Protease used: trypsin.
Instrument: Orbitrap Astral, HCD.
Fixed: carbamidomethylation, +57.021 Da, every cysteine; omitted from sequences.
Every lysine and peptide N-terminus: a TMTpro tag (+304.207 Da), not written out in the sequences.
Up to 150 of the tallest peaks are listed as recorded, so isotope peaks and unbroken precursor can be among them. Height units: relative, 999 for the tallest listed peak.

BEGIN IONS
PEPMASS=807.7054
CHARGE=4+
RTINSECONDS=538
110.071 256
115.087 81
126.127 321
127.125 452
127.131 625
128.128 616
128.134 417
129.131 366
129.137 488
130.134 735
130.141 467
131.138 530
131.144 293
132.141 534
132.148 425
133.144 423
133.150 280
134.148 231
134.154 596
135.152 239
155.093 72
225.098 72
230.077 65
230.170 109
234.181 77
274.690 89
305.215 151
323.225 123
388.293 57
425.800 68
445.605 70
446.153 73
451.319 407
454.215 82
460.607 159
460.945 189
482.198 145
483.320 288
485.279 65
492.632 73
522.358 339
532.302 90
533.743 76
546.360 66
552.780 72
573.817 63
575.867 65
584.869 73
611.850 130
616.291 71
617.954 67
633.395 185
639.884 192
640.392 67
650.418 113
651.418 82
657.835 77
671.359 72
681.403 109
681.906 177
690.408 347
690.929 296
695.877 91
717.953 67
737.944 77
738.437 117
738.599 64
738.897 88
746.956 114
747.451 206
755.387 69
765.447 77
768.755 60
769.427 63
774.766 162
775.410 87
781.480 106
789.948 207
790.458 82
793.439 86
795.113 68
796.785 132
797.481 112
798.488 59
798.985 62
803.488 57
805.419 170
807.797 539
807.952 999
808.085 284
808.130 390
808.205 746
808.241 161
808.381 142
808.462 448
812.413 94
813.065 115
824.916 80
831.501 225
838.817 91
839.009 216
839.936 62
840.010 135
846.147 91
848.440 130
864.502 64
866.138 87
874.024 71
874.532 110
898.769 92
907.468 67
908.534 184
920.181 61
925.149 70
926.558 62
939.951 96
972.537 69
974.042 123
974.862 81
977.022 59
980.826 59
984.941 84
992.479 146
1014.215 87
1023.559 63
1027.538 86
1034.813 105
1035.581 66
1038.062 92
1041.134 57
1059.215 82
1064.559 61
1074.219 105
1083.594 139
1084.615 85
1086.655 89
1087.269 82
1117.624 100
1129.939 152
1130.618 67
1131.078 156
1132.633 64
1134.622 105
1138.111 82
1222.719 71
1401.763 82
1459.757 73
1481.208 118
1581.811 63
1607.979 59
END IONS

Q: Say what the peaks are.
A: 451.319 -> y1 +K, 522.358 -> y2 +A, 650.418 -> y3 +Q, 797.481 -> y4 +F, 425.800 -> b2++ +KI, 483.320 -> b3++ +D, 575.867 -> b5++ +GQ, 639.884 -> b6++ +Q, 690.408 -> b7++ +T, 746.956 -> b8++ +I, 803.488 -> b9++ +I, 839.009 -> b10++ +A, 1083.594 -> b14++, 633.395 -> y3-NH3, 908.534 -> y5-NH3, 681.403 -> b7-H2O++, 681.906 -> b7-NH3++, 737.944 -> b8-H2O++, 738.437 -> b8-NH3++, 482.198 -> int ESHQ, 110.071 -> H immonium, 305.215 -> intact tag, 126.127 -> reporter ion, 127.125 -> reporter ion, 127.131 -> reporter ion, 128.128 -> reporter ion, 128.134 -> reporter ion, 129.131 -> reporter ion, 129.137 -> reporter ion, 130.134 -> reporter ion, 130.141 -> reporter ion, 131.138 -> reporter ion, 131.144 -> reporter ion, 132.141 -> reporter ion, 132.148 -> reporter ion, 133.144 -> reporter ion, 133.150 -> reporter ion, 134.148 -> reporter ion, 134.154 -> reporter ion, 135.152 -> reporter ion, 651.418 -> y3 iso1, 747.451 -> b8++ iso1, 798.488 -> y4 iso1

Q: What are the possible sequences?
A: KIDGQQTIIACIESHQFQAK (prob. 0.99)

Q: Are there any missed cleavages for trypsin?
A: After K1; 1 in total.